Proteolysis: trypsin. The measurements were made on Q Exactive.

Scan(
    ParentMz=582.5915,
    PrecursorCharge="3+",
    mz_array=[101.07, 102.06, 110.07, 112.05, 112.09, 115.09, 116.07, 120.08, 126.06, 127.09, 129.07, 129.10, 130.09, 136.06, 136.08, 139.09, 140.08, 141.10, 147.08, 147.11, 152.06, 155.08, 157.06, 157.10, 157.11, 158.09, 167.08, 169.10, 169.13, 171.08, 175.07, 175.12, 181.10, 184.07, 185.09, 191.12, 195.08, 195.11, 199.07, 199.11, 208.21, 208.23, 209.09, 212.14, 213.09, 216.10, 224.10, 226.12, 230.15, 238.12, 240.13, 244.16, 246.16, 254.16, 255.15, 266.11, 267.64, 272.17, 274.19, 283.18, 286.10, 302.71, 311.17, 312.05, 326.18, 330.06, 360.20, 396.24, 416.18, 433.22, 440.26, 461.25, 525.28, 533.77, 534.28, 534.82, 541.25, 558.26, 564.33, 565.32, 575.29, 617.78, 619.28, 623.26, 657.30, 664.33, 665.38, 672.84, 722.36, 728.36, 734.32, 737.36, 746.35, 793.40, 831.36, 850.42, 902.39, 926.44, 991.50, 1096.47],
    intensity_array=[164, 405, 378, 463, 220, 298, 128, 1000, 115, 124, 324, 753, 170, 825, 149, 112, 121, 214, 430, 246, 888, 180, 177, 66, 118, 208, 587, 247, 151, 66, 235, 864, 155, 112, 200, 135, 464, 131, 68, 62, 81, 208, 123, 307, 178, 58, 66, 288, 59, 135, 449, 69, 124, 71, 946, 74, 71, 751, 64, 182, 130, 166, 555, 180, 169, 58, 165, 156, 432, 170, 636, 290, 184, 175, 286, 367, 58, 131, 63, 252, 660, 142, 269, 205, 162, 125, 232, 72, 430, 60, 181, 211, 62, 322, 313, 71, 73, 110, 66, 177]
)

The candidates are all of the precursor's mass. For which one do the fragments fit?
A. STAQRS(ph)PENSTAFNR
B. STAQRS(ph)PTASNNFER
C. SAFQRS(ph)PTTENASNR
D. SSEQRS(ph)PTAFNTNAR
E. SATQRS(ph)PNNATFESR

Option D: SSEQRS(ph)PTAFNTNAR. Number of matched b and y ions: 1 for A, 2 for B, 1 for C, 9 for D and 1 for E.

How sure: very strong, 98%
What each peak is: imm(F) at 120.08, y1 at 175.12, y5 at 575.29, y6 at 722.36, a2 at 147.08, imm(E) at 102.06, y7 at 793.40, y4 at 461.25, b2 at 175.07, imm(R-NH3) at 112.09, y13-H3PO4^2 at 737.36, y1-NH3 at 158.09, b2-H2O at 157.06, y3 at 360.20, imm(Q) at 101.07, b6-H3PO4 at 657.30, y5-NH3 at 558.26, b3-H2O at 286.10, y2 at 246.16, y1-H2O at 157.11, b9-H3PO4 at 926.44, y12-H3PO4^2 at 672.84, y9 at 991.50